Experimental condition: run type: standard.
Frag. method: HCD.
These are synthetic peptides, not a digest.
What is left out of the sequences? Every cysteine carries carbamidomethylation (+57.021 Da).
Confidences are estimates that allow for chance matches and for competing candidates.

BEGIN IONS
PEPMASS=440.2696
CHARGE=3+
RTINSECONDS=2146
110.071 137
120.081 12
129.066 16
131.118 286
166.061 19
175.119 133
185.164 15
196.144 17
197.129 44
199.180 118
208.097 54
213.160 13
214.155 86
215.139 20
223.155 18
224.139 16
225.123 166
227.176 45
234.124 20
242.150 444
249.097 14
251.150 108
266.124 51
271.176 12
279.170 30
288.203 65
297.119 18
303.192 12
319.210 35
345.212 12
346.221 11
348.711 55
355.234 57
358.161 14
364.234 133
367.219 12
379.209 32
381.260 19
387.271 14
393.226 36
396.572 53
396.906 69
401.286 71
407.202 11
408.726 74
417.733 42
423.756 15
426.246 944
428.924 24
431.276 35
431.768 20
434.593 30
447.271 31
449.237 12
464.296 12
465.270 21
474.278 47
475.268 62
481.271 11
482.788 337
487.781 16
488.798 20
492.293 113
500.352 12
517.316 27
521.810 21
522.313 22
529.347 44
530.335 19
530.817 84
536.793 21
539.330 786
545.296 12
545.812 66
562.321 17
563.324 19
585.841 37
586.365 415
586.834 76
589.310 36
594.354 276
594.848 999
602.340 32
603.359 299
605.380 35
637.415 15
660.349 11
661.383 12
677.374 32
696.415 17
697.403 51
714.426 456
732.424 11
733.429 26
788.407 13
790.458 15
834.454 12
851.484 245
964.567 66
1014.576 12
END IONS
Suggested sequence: LQILHQGQLLR
Probability: 0.99
Elemental formula: C59H103N19O15
Monoisotopic mass: 1317.7881 Da
Share of listed intensity explained: 77%
Neutral mass: 1317.787 Da
Residues whose order the peaks leave open: none
Marked peaks: 110.07: H immonium; 175.12: y1; 199.18: IL-CO internal; 214.16: a2; 223.16: LH-CO internal; 224.14: b2-H2O; 225.12: b2-NH3; 227.18: IL internal; 242.15: b2; 251.15: LH internal; 266.12: HQ internal; 271.18: y2-NH3; 288.20: y2; 303.19: b5++; 355.23: b3; 364.23: ILH internal; 367.22: b6++; 379.21: LHQ internal; 401.29: y3; 417.73: y7-NH3++; 426.25: y7++; 434.59: prec-NH3+++; 474.28: y8-NH3++; 482.79: y8++; 492.29: QILH internal; 529.35: y4; 530.82: y9-NH3++; 539.33: y9++; 586.37: y5; 594.85: y10-NH3++; 603.36: y10++; 605.38: b5; 697.40: y6-NH3; 714.43: y6; 733.43: b6; 790.46: b7; 834.45: y7-NH3; 851.48: y7; 964.57: y8; 1014.58: b9-NH3